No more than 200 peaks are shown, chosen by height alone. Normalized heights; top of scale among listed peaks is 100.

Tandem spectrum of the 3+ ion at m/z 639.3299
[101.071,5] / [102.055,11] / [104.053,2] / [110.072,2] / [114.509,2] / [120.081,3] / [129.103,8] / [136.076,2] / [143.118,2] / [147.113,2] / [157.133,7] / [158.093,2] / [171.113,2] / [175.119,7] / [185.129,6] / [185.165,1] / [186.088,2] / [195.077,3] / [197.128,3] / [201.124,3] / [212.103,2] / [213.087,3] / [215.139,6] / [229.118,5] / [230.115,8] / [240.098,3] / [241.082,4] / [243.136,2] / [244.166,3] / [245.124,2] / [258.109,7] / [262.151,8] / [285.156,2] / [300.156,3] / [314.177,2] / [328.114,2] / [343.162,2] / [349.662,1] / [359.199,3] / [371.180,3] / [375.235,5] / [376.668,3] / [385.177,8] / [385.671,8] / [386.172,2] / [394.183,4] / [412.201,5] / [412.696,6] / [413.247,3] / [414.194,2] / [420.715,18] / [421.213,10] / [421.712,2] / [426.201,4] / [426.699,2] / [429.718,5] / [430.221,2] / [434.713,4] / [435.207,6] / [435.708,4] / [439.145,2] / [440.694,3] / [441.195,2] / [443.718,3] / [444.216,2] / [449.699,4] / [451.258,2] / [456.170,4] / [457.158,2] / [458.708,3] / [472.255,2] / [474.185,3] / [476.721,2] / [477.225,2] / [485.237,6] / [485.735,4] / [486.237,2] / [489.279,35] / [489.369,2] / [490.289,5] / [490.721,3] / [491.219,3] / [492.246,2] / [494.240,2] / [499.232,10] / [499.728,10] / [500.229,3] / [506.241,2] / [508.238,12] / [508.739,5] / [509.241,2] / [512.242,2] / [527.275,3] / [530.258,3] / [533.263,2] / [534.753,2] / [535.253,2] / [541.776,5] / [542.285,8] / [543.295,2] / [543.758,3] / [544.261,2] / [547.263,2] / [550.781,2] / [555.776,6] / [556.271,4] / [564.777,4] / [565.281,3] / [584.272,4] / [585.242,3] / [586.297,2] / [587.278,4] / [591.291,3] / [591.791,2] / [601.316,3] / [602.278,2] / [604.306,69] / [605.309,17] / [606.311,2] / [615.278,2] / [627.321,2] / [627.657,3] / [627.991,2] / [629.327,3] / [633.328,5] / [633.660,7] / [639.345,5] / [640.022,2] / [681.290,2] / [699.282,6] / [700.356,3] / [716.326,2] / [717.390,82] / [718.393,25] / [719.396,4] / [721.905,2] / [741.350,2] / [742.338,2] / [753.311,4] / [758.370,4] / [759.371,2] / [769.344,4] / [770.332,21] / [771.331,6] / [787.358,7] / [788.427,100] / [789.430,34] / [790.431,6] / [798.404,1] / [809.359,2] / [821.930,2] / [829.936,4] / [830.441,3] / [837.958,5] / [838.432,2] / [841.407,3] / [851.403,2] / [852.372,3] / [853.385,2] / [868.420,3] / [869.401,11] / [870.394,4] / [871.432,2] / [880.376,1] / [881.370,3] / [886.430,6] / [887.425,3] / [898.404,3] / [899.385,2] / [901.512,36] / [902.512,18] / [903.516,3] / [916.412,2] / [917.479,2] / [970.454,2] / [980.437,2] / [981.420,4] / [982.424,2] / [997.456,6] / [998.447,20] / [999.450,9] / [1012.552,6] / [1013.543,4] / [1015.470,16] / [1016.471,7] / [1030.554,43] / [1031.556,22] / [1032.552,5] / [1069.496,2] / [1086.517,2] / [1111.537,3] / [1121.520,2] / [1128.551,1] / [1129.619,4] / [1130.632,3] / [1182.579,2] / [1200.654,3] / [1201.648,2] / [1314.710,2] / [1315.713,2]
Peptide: QESEKNAVEIALDNLSR, 0.99
Mods: none
Formula: C79H134N24O31
Monoisotopic mass: 1914.9647 Da
Precursor mass error: +1.7 ppm
Organism: Cellulophaga lytica
Observed mass: 1914.968 Da
Matched peaks:
a_1	101.071
imm(E)	102.055
int(AV-CO)	143.118
int(IA-CO)	157.133
y_1-NH3	158.093
int(AV)	171.113
y_1	175.119
int(IA)	185.129
int(NA)	186.088
int(LS)	201.124
int(EI-CO)	215.139
int(VE)	229.118
a_2	230.115
b_2-H2O	240.098
b_2-NH3	241.082
int(EI)	243.136
y_2-NH3	245.124
b_2	258.109
y_2	262.151
int(NAV)	285.156
int(AVE)	300.156
b_3-NH3	328.114
int(LDN)	343.162
b_6-H2O++	349.662
y_6++	359.199
y_3	375.235
b_7-H2O++	385.177
b_7-NH3++	385.671
b_7-NH3++ isotope	386.172
b_7++	394.183
b_8-H2O++	434.713
b_8-NH3++	435.207
b_8-NH3++ isotope	435.708
b_8++	443.718
b_8++ isotope	444.216
y_8++	451.258
b_4-H2O	456.170
b_4-NH3	457.158
y_4-NH3	472.255
b_4	474.185
y_4	489.279
b_9-H2O++	499.232
b_9++	508.238
b_9++ isotope	508.739
b_9++ 2nd isotope	509.241
b_10-H2O++	555.776
b_10++	564.777
b_10++ isotope	565.281
b_5-H2O	584.272
y_5-H2O	586.297
y_5-NH3	587.278
b_11-H2O++	591.291
b_11-H2O++ isotope	591.791
b_5	602.278
y_5	604.306
y_5 isotope	605.309
y_5 2nd isotope	606.311
p-H2O+++	633.328
p-NH3+++	633.660
y_6-NH3	700.356
b_6	716.326
y_6	717.390
y_6 isotope	718.393
y_6 2nd isotope	719.396
y_13++	721.905
b_7-H2O	769.344
b_7-NH3	770.332
b_7-NH3 isotope	771.331
b_7	787.358
y_7	788.427
y_7 isotope	789.430
y_7 2nd isotope	790.431
y_15++	829.936
y_15++ isotope	830.441
b_8-H2O	868.420
b_8-NH3	869.401
b_16++	871.432
b_8	886.430
y_8	901.512
y_8 isotope	902.512
y_8 2nd isotope	903.516
b_9-H2O	997.456
b_9-NH3	998.447
b_9-NH3 isotope	999.450
y_9-H2O	1012.552
b_9	1015.470
b_9 isotope	1016.471
y_9	1030.554
y_9 isotope	1031.556
y_9 2nd isotope	1032.552
b_10-NH3	1111.537
b_10	1128.551
y_10	1129.619
y_10 isotope	1130.632
y_11	1200.654
y_11 isotope	1201.648
y_12	1314.710
y_12 isotope	1315.713

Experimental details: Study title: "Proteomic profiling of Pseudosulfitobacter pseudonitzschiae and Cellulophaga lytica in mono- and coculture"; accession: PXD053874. Organisms in this study: Cellulophaga lytica and Pseudosulfitobacter pseudonitzschiae. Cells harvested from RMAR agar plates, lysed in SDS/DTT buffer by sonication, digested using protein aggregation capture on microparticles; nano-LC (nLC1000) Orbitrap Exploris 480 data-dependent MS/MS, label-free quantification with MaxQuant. Sample conditions: material: cells from agar colonies; medium: RMAR agar (1.2% agar). Proteins were proteolysed with trypsin. The measurements used Orbitrap Exploris 480 as the mass spectrometer and HCD for fragmentation.